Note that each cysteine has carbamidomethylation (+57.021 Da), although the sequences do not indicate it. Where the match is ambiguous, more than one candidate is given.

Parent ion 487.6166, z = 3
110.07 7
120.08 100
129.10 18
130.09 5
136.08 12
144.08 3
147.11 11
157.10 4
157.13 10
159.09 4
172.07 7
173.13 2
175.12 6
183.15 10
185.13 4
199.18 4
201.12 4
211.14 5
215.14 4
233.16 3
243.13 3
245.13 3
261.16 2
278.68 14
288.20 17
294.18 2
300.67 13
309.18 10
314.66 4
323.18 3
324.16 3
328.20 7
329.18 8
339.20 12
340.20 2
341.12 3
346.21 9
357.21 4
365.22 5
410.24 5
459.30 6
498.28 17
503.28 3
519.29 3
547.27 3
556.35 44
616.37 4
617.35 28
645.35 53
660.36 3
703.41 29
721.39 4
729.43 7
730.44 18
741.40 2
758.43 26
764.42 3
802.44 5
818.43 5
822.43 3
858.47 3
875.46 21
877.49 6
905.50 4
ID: ARGVNFLFPIQAK
Match probability: 99%
Mods: none | Molecular formula: C69H109N19O16 | Taxon: Mus musculus | Measured neutral mass: 1459.828 Da
Fragment assignments:
110.07 7 unknown
120.08 100 Imm-F
129.10 18 y_1-H2O
130.09 5 y_1-NH3
136.08 12 unknown
144.08 3 unknown
147.11 11 y_1
157.10 4 int GV
157.13 10 unknown
159.09 4 unknown
172.07 7 unknown
173.13 2 unknown
175.12 6 unknown
183.15 10 int PI-CO
185.13 4 unknown
199.18 4 unknown
201.12 4 y_2-NH3
211.14 5 int PI
215.14 4 unknown
233.16 3 int FL-CO
243.13 3 unknown
245.13 3 int FP
261.16 2 int FL
278.68 14 y_5++
288.20 17 unknown
294.18 2 unknown
300.67 13 unknown
309.18 10 unknown
314.66 4 b_6-NH3++
323.18 3 b_6++
324.16 3 unknown
328.20 7 y_3-H2O
329.18 8 y_3-NH3
339.20 12 int PIQ
340.20 2 unknown
341.12 3 unknown
346.21 9 y_3
357.21 4 unknown
365.22 5 unknown
410.24 5 int PIQA
459.30 6 y_4
498.28 17 b_5
503.28 3 unknown
519.29 3 unknown
547.27 3 unknown
556.35 44 y_5
616.37 4 unknown
617.35 28 y_11++
645.35 53 b_6
660.36 3 unknown
703.41 29 y_6
721.39 4 unknown
729.43 7 unknown
730.44 18 a_7
741.40 2 b_7-NH3
758.43 26 b_7
764.42 3 unknown
802.44 5 unknown
818.43 5 unknown
822.43 3 unknown
858.47 3 unknown
875.46 21 unknown
877.49 6 unknown
905.50 4 b_8

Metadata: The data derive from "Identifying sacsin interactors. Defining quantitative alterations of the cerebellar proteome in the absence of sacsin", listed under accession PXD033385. Organisms in this study: Homo sapiens and Mus musculus. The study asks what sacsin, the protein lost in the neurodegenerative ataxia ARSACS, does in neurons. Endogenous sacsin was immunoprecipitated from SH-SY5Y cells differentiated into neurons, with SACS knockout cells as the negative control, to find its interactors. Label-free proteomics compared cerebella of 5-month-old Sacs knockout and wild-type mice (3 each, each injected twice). Protease for the digest: trypsin. Ions fragmented via HCD.